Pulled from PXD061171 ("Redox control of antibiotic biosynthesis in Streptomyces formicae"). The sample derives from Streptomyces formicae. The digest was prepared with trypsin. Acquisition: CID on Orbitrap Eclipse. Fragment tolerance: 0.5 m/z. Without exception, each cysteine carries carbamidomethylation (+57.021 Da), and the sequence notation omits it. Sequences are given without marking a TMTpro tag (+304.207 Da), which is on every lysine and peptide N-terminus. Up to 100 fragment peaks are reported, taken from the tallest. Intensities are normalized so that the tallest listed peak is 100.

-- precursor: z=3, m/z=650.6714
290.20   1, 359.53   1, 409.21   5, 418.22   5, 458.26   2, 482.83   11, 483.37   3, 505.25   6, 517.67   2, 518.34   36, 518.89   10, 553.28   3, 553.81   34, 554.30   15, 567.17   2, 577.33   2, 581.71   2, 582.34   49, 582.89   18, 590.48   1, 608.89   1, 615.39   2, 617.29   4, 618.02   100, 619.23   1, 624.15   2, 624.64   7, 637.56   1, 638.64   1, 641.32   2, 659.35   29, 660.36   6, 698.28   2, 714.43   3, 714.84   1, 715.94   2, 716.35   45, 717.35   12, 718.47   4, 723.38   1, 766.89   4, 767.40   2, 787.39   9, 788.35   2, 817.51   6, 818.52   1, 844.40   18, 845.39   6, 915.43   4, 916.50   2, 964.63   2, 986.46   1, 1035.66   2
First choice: GADAVVFAAGAGPGSGADR
Estimated confidence: secure, 99%
Chemical formula: C77[13C]7H133N23[15N]2O28
Calculated mass: 1948.9927 Da
Share of listed intensity explained: 81%
Cleavages seen: 10 of 18
Protein match: Cytosine deaminase (KY5_4766c, A0A291QE80)
Assigned peaks: 409.21 [b6^2] | 418.22 [y4] | 482.83 [b7^2] | 505.25 [y5] | 518.34 [b8^2] | 553.81 [b9^2] | 582.34 [b10^2] | 617.29 [y14^2] | 618.02 [b11^2] | 659.35 [y7] | 660.36 [y7 isotope] | 714.43 [b14-H2O^2] | 716.35 [y8] | 717.35 [y8 isotope] | 766.89 [b15^2] | 787.39 [y9] | 788.35 [y9 isotope] | 817.51 [b6] | 818.52 [b6 isotope] | 844.40 [y10] | 845.39 [y10 isotope] | 915.43 [y11] | 916.50 [y11 isotope] | 964.63 [b7] | 986.46 [y12]